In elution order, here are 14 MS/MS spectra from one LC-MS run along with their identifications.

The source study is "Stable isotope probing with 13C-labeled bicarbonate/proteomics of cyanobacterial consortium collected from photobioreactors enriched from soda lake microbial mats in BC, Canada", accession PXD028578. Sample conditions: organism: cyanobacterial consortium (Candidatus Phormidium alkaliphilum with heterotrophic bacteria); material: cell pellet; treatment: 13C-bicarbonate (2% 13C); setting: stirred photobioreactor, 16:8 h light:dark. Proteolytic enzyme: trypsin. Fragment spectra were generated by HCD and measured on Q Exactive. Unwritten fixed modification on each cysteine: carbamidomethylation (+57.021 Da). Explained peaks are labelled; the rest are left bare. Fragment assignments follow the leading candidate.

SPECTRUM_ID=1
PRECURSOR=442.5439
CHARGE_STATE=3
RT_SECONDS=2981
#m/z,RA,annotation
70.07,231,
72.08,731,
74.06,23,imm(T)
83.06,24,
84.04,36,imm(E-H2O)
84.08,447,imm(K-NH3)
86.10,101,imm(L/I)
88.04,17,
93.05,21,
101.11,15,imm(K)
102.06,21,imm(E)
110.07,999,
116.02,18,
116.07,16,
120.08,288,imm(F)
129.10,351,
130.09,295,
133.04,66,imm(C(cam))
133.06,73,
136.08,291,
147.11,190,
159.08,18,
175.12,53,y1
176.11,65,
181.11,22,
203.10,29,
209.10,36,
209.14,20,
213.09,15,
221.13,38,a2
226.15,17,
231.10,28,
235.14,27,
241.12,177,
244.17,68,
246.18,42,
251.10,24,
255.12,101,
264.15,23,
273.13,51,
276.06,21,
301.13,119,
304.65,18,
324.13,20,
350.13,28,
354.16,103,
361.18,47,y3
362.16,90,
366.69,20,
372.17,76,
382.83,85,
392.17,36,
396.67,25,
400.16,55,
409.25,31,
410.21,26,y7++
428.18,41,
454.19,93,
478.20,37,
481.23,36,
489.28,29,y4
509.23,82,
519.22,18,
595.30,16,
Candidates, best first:
#1 FTEEGCLKGER | strong, 90%
Monoisotopic mass: 1324.6082 Da
Observed mass: 1324.610 Da

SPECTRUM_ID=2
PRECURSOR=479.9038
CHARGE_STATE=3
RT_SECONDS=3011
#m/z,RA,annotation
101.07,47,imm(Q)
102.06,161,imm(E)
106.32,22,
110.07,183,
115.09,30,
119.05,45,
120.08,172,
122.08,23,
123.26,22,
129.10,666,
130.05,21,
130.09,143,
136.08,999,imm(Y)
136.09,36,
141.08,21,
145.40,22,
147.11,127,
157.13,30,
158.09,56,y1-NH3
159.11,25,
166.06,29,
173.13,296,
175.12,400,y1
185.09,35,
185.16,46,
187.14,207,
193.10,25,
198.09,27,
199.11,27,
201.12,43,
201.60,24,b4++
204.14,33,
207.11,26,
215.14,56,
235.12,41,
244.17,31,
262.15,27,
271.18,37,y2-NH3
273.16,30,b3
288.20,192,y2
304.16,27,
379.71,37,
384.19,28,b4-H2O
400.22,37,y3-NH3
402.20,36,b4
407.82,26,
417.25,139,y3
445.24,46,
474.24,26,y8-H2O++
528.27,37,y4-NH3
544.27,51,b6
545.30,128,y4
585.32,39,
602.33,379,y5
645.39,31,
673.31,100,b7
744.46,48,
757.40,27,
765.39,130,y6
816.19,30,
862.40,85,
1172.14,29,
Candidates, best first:
#1 SGKEAAEYGQELR | very strong, 99%
Monoisotopic mass: 1436.6896 Da
Observed mass: 1436.690 Da

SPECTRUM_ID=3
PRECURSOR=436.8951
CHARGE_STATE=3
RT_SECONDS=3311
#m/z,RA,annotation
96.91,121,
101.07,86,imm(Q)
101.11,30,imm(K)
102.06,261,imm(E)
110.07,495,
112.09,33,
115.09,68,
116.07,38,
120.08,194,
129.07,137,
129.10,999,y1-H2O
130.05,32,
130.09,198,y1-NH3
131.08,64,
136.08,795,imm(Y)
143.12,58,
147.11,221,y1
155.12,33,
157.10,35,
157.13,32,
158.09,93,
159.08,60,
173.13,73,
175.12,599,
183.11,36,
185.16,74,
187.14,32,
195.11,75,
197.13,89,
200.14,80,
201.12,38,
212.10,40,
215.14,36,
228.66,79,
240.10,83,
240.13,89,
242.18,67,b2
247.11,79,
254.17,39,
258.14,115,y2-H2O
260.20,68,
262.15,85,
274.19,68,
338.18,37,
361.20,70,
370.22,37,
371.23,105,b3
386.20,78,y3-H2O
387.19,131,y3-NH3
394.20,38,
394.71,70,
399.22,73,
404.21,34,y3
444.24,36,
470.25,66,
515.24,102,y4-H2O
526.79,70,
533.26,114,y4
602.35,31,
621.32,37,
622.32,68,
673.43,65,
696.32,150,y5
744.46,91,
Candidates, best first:
#1 LKEIEYEQEK | very strong, 99%
Monoisotopic mass: 1307.6609 Da
Observed mass: 1307.663 Da

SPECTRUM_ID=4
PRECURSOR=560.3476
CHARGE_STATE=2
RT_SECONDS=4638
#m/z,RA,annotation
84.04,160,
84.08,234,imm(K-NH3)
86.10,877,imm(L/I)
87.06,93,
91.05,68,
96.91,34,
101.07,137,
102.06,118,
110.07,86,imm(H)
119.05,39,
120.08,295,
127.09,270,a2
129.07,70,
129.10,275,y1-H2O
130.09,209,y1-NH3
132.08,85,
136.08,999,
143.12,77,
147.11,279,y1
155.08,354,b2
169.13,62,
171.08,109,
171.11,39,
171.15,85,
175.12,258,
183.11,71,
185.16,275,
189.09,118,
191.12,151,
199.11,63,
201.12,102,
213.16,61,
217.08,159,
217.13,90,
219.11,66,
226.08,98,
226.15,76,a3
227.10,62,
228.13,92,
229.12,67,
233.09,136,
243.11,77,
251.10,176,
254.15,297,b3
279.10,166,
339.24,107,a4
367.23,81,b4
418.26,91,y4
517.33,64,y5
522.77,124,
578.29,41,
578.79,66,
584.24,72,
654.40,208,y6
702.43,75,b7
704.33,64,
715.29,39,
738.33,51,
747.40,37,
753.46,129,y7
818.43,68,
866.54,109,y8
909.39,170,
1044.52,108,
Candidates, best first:
#1 GPVLVHVATVK | very strong, 99%
Monoisotopic mass: 1118.6812 Da
Observed mass: 1118.681 Da

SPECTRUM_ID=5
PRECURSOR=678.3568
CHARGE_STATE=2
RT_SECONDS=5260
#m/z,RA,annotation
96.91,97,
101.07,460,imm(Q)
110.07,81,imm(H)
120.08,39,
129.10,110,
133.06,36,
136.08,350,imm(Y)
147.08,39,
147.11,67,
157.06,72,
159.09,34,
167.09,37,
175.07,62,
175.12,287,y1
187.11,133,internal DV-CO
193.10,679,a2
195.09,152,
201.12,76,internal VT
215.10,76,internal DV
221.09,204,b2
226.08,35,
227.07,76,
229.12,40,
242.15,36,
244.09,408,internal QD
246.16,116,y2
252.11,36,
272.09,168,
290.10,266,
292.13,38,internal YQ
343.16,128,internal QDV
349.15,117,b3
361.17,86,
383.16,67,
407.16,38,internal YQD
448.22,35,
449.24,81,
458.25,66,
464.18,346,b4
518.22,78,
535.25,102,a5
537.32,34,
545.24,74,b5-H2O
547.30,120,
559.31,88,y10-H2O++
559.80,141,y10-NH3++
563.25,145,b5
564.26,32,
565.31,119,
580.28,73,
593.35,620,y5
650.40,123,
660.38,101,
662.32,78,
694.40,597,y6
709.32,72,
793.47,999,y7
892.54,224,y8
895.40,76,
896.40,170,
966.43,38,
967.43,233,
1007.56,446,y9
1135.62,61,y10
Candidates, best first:
#1 GYQDVVTPHIAR | very strong, 99%
Monoisotopic mass: 1354.6993 Da
Observed mass: 1354.699 Da
Probably co-isolated: SSDVAWEMSSQK [z=2] - 147.11 y1, 175.07 b2, 290.10 b3, 449.24 y4, 580.28 y5, 709.32 y6, 895.40 y7, 966.43 y8

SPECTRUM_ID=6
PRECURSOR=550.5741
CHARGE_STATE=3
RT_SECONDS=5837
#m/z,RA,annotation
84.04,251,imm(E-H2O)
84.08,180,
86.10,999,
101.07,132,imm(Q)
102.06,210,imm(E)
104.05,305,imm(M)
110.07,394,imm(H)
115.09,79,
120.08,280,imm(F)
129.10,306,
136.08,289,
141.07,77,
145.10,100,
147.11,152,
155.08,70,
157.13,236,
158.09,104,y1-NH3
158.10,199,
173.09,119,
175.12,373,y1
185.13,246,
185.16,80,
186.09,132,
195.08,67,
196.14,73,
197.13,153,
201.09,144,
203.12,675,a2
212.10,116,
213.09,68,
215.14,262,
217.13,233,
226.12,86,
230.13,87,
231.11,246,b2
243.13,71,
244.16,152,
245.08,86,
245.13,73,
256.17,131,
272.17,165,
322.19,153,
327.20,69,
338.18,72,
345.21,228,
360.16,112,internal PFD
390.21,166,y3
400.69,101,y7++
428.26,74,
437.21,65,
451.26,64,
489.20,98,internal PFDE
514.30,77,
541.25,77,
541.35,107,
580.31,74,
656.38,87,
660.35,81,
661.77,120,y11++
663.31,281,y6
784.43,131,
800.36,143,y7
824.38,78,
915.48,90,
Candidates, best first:
#1 MVPFDEMHGTDQSR | strong, 90%
Monoisotopic mass: 1648.6974 Da
Observed mass: 1648.700 Da

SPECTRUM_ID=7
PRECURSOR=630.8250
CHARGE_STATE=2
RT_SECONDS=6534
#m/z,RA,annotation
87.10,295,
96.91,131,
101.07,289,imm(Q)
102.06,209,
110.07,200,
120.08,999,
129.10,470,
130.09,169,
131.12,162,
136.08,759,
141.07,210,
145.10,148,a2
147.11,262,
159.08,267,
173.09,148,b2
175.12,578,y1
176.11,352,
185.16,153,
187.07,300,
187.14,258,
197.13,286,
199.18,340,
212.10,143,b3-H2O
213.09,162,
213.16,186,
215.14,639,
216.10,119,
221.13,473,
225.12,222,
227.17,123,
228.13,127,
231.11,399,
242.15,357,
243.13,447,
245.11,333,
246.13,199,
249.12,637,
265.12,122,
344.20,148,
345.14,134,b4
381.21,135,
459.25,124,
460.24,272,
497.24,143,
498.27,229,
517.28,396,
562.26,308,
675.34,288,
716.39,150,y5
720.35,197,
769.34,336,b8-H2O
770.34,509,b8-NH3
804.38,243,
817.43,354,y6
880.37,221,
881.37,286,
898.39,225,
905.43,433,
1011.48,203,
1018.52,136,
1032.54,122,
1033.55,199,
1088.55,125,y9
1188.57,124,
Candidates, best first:
#1 ATGDVTQNWLR | strong, 90%
Monoisotopic mass: 1259.6258 Da
Observed mass: 1259.635 Da

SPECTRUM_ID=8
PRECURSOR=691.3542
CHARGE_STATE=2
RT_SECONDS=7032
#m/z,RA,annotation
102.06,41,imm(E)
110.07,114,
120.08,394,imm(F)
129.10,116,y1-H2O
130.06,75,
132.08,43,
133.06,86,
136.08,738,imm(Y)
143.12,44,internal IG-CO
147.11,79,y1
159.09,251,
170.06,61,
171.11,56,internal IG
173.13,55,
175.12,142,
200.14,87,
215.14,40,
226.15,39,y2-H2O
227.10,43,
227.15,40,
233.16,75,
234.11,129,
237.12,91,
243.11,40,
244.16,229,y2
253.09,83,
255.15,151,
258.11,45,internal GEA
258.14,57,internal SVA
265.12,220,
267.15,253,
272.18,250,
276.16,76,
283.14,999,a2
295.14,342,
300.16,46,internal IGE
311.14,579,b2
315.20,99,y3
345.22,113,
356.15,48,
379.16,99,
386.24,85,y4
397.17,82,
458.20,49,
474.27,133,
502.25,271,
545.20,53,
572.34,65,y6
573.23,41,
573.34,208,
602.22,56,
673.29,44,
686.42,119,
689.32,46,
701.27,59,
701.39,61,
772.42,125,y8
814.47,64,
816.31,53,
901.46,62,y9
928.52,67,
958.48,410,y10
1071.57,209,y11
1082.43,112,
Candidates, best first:
#1 YFIGEAESVAAPK | very strong, 99%
Monoisotopic mass: 1380.6925 Da
Observed mass: 1380.694 Da

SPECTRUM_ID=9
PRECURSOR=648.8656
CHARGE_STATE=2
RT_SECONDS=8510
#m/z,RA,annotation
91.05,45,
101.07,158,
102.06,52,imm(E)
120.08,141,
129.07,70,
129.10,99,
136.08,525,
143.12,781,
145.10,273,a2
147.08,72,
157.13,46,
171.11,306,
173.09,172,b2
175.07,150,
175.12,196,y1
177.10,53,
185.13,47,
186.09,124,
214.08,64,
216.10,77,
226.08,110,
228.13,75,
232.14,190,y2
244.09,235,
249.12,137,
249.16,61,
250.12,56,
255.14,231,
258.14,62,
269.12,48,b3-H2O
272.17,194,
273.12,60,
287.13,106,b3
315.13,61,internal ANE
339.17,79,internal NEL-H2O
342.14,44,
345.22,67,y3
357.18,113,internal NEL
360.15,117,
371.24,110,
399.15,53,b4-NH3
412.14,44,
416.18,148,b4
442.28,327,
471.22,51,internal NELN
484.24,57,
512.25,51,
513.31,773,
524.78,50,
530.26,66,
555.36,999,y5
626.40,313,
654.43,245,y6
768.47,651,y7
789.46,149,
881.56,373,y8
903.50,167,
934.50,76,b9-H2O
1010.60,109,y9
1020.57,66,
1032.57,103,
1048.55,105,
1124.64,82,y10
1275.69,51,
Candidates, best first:
#1 TANELNVPLLGR | very strong, 99%
Monoisotopic mass: 1295.7197 Da
Observed mass: 1295.717 Da

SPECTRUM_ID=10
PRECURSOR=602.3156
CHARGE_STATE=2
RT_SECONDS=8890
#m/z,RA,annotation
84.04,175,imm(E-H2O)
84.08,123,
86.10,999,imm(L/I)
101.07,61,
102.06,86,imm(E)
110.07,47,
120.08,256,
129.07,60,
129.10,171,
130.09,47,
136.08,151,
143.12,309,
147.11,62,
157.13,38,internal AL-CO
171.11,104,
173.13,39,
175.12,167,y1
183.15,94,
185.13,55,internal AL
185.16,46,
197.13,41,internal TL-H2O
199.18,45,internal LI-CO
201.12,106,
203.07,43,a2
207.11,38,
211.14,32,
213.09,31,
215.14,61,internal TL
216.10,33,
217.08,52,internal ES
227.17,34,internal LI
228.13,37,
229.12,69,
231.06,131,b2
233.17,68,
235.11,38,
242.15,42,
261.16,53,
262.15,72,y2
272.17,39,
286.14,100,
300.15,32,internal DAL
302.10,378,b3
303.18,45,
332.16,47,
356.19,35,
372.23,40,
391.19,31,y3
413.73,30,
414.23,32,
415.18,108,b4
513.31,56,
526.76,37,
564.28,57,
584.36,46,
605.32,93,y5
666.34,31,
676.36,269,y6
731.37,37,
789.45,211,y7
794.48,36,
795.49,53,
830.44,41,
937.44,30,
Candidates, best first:
#1 DDALIATLESR | very strong, 99%
Monoisotopic mass: 1202.6143 Da
Observed mass: 1202.617 Da

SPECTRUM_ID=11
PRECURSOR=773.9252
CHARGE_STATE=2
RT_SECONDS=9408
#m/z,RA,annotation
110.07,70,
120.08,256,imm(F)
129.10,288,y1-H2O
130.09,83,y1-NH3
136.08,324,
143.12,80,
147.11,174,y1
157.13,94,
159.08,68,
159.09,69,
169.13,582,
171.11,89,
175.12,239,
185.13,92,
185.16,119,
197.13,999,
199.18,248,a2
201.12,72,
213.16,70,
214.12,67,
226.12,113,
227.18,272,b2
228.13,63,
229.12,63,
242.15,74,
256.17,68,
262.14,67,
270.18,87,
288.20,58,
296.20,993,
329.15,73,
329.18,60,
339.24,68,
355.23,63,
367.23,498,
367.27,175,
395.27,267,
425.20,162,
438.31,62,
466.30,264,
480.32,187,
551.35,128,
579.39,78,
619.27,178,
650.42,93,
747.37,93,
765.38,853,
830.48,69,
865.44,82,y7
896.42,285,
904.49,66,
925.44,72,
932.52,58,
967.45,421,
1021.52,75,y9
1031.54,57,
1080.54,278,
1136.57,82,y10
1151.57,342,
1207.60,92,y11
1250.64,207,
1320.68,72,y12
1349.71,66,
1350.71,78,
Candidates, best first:
#1 LIIADGVNQEFSLK | strong, 90%
Monoisotopic mass: 1545.8403 Da
Observed mass: 1545.836 Da

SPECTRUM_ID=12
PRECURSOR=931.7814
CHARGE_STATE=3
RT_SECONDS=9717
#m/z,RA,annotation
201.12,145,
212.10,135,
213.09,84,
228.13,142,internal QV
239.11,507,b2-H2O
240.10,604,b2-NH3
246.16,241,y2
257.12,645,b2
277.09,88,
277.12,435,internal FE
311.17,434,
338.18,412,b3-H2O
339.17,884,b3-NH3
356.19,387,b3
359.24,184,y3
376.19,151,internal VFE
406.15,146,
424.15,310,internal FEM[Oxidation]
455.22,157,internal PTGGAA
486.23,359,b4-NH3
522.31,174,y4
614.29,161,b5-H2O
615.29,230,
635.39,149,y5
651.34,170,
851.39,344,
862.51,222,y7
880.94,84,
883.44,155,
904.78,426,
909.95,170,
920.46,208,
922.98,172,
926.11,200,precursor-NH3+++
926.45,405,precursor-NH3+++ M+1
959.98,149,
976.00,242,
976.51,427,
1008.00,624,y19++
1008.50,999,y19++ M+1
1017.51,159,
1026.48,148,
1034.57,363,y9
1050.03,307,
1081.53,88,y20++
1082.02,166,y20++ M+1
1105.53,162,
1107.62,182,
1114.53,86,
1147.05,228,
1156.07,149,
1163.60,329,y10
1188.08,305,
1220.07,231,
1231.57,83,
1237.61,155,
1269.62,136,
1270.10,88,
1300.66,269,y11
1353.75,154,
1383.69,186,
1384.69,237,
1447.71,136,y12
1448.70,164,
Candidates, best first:
#1 QQVFEM[Oxidation]PTGGAAIM[Oxidation]HEGDNLLYLAR | very strong, 99%
Monoisotopic mass: 2792.3262 Da
Observed mass: 2792.322 Da

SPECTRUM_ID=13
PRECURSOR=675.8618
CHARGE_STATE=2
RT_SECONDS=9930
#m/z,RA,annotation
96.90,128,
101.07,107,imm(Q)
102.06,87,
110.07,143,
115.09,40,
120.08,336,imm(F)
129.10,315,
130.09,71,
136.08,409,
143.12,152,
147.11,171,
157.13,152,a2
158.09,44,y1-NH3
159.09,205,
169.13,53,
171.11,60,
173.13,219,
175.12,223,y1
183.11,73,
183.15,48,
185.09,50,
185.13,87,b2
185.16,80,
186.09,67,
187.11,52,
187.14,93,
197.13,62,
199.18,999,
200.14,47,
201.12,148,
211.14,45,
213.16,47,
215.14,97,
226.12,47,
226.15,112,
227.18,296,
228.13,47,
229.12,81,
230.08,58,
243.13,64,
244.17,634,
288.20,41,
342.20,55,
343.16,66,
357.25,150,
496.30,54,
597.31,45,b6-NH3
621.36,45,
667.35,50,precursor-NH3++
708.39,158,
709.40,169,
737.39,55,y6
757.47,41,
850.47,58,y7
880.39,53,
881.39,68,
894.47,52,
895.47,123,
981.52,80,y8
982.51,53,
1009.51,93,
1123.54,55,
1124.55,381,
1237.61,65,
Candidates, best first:
#1 AIGQMLFNSLTR | strong, 90%
Monoisotopic mass: 1349.7126 Da
Observed mass: 1349.709 Da

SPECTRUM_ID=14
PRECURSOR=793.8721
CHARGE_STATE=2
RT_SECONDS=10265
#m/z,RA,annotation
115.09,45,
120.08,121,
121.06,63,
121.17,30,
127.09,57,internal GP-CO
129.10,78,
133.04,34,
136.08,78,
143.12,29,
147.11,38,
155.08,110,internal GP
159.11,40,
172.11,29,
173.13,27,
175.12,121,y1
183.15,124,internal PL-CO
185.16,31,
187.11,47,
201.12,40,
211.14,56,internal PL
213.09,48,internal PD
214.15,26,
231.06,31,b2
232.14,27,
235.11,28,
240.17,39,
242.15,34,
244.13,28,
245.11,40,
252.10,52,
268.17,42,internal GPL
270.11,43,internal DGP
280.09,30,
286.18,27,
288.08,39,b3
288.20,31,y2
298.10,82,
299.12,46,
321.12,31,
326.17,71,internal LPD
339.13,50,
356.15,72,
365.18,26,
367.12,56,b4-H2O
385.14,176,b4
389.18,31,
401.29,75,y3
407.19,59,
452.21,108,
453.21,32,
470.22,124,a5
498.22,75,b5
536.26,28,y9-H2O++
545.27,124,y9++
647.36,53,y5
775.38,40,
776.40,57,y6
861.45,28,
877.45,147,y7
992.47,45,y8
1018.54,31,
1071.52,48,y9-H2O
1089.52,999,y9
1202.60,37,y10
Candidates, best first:
#1 DDGPLPDTEMDLIR | very strong, 99%
Monoisotopic mass: 1585.7294 Da
Observed mass: 1585.730 Da